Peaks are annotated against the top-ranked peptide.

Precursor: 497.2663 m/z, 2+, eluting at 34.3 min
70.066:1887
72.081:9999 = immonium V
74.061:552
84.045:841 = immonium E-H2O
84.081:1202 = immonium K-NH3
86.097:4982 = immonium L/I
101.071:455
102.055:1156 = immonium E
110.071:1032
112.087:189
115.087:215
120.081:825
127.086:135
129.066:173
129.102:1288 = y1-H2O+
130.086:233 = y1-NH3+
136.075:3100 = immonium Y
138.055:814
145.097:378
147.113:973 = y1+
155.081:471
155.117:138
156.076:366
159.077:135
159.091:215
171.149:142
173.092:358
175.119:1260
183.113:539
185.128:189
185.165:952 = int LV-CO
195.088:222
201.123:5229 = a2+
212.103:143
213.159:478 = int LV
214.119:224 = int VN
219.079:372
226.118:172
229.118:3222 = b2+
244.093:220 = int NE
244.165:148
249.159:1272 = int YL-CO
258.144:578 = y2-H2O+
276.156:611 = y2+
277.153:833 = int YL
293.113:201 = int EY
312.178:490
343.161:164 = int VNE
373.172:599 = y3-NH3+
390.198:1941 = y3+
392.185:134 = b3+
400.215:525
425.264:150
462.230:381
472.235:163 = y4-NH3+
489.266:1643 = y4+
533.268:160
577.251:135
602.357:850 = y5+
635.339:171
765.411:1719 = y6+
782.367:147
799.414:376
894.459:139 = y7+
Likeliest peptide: VEYLVNEK - secure, 99%
Elemental formula: C45H72N10O15; Calculated monoisotopic mass: 992.5179 Da; Bonds covered: 7 of 7; Species: Homo sapiens; Measured neutral mass: 992.518 Da; Specificity: one end was not made by the enzyme

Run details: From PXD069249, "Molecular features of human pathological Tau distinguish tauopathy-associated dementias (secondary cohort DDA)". Sampled organism(s): Homo sapiens. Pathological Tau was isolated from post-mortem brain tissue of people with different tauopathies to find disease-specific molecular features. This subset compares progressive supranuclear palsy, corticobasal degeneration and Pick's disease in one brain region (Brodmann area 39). Conditions of this sample: material: brain tissue, Brodmann area 39; extract: sarkosyl-insoluble fraction; clinical group: progressive supranuclear palsy. The peptides result from digestion with trypsin. The peptide ions were fragmented by HCD; the mass spectrometer was Q Exactive HF.